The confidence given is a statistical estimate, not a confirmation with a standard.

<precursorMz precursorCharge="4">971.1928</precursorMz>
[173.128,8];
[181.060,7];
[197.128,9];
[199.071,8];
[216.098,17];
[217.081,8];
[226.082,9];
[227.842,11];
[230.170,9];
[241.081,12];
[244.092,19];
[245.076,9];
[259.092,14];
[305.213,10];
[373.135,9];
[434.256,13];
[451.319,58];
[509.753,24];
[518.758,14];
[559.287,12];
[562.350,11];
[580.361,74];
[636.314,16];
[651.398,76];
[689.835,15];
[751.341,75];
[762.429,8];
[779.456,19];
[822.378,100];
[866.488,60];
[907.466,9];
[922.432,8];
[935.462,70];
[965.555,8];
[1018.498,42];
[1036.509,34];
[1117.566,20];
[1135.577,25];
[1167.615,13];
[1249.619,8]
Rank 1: (tmtpro)-ESDDALTVNEETSEENNQM(ox)EESDVSQAEK(tmtpro) - 99%
Share of listed intensity explained: 87% | Bonds covered: 15 of 28 | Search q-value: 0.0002 | Protein: Serine/threonine-protein phosphatase 4 regulatory subunit 2 (PPP4R2, Q9NY27) | Residues: 328-356 | Neutral mass: 3880.742 Da | Order not fixed by the main ion series: S2-D3, E10-E21, S22-D23
Fragment matches:
y1 +K(tmtpro) 451.319
y2 +E 580.361
y3 +A 651.398
y4 +Q 779.456
y5 +S 866.488
y6 +V 965.555
y8 +SD 1167.615
b1 +(tmtpro)-E 434.256
b3 +SD 636.314
b4 +D 751.341
b5 +A 822.378
b6 +L 935.462
b7 +T 1036.509
b8 +V 1135.577
b9 +N 1249.619
y2-18 562.350
y4-17 762.429
b7-18 1018.498
b8-18 1117.566
a6 907.466
SE-18 internal 199.071
SQ internal 216.098
SE internal 217.081
NE-18 internal 226.082
EE-18 internal 241.081
NE internal 244.092
EE internal 259.092
NEE internal 373.135
intact tag 305.213

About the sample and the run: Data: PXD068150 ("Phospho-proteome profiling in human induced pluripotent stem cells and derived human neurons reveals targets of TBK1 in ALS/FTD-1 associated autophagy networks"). The origin of the sample is Homo sapiens. Experimental condition: method: TMTpro 18-plex, Orbitrap HCD MS2. Peptides were generated by digestion with trypsin. Method used for fragmentation: HCD.